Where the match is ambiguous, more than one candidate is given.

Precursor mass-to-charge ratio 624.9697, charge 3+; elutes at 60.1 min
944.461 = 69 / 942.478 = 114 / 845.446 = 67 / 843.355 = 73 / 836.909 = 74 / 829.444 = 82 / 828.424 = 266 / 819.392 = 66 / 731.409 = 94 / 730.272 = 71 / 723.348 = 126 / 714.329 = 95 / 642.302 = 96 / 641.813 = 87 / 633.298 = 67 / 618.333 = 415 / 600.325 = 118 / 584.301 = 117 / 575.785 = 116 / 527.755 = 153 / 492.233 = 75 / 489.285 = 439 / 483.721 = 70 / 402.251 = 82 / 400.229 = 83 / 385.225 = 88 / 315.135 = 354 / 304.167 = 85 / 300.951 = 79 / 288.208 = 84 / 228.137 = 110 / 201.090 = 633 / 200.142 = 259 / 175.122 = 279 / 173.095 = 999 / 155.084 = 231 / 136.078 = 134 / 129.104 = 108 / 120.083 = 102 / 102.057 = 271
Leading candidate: AENLYDIANNLESNLR with an aluminium ion in place of three protons (+23.958 Da); the site is not settled, probability 90%
Neutral mass: 1871.887 Da
Fragment ions: 175.122 y1, 288.208 y2, 402.251 y3, 489.285 y4, 618.333 y5, 731.409 y6, 641.813 y11²⁺, 723.348 y12²⁺, 836.909 y14²⁺, 201.090 b2, 315.135 b3, 730.272 b6, 843.355 b7, 385.225 y3-NH3, 600.325 y5-H2O, 828.424 y7-NH3, 942.478 y8-NH3, 633.298 y11-NH3²⁺, 714.329 y12-H2O²⁺, 173.095 a2, 200.142 int NL-CO, 228.137 int NL, 102.057 immonium E, 136.078 immonium Y

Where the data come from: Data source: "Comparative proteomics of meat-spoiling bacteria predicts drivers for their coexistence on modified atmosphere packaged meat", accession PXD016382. Recorded for this sample: material: bacterial cells; medium: meat simulation medium; time: exponential growth phase. Cleavage enzyme: trypsin. These are HCD spectra acquired on Q Exactive HF-X.